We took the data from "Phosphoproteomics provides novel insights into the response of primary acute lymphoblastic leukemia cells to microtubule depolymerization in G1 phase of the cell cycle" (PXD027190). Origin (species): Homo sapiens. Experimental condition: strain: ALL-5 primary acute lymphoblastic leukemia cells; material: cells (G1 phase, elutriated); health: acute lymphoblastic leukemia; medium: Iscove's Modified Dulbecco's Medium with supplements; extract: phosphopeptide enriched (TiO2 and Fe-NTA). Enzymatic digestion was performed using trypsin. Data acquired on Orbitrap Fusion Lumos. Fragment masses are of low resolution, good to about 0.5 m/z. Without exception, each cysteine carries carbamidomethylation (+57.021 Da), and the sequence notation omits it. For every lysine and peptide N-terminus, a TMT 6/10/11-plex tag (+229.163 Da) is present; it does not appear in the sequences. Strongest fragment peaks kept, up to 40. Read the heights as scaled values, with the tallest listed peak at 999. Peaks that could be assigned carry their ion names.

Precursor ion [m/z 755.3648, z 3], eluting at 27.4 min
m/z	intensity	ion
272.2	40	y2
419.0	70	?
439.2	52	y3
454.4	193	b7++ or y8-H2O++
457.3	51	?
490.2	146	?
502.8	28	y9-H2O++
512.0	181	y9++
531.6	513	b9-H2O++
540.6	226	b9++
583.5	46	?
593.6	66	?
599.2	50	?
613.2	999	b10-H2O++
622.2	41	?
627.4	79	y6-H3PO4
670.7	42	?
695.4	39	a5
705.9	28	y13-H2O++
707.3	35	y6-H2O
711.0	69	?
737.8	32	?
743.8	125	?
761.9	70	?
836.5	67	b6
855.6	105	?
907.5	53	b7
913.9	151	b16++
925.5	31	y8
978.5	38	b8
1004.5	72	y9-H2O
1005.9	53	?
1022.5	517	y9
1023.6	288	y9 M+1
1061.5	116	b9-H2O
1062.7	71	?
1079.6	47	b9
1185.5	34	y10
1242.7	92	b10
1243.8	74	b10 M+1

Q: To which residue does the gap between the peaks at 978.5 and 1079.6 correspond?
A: Gap: 101.1 | Match: threonine (T) | Residue mass: 101.0

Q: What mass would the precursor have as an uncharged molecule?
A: Neutral mass = 3 × (m/z − 1.00728) = 2263.073 Da.

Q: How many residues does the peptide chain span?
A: The peptide is 19 residues long.

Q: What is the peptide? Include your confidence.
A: GSEGYLAATYPTVGQTS(+79.97)PR, probability 0.95

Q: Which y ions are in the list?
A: y2, y3, y8, y9 and y10.

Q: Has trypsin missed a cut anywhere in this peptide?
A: None were missed.

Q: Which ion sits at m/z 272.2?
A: The ion at m/z 272.2 is y2, corresponding to the last 2 residues (PR), charge 1+.

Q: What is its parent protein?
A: Neurofibromin (NF1, P21359), residues 2499 to 2517.